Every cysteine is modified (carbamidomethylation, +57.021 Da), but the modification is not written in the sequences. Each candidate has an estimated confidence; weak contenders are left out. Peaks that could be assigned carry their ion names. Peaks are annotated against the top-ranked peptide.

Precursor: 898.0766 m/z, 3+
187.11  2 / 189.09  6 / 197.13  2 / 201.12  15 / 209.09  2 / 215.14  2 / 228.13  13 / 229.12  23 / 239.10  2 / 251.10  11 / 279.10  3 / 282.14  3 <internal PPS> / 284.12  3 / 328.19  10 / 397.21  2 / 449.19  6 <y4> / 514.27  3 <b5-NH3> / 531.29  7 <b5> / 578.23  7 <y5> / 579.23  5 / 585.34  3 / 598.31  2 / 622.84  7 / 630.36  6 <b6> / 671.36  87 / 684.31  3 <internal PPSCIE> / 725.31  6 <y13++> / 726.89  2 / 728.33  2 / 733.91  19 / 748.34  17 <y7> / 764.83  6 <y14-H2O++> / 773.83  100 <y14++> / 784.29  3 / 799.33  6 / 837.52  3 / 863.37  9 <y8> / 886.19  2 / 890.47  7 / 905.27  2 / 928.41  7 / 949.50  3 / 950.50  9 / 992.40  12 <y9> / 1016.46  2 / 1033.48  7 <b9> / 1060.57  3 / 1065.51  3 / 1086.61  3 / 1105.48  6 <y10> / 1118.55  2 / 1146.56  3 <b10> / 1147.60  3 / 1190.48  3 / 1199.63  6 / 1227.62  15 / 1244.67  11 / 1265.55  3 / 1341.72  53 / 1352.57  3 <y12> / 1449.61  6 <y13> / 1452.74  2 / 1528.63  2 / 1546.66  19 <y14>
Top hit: GFVNLVENCIPPSCIEDGLECGGR
Assignment confidence: very high
Other candidates: none
Modified residues: only the fixed ones
Formula: C112H178N32O39S3
Precursor mass error: -0.4 ppm
Protein: High cysteine membrane protein Group 1 (GL50803_0015317, A8BRY1)
Residues: 55-78
Species: Giardia intestinalis
Observed mass: 2691.208 Da
Likely also present: DIVQPPSGLTDLMIAAR, 2+, precursor 898.98. Ions: 229.12 = b2; 328.19 = b3; 1060.57 = y10; 1244.67 = y12; 1341.72 = y13

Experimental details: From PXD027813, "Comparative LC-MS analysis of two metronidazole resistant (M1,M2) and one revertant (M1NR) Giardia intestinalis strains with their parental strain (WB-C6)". The origin of the sample is Giardia lamblia ATCC 50803. Proteomic comparison of two UV-mutagenesis-derived, in vitro selected metronidazole-resistant Giardia intestinalis lines (M1, M2) and a spontaneous sensitive revertant (M1NR) with their parental line WB-C6, to find changes underlying metronidazole resistance. Four replicates per line were grown without metronidazole; M1 was also grown with 20 µM metronidazole. Sample details: material: trophozoite cells; medium: TYI-S-33; strain: WB-C6; genotype: parental, metronidazole sensitive. Cleaved with trypsin. Instrument: Q Exactive Plus; fragmentation: HCD.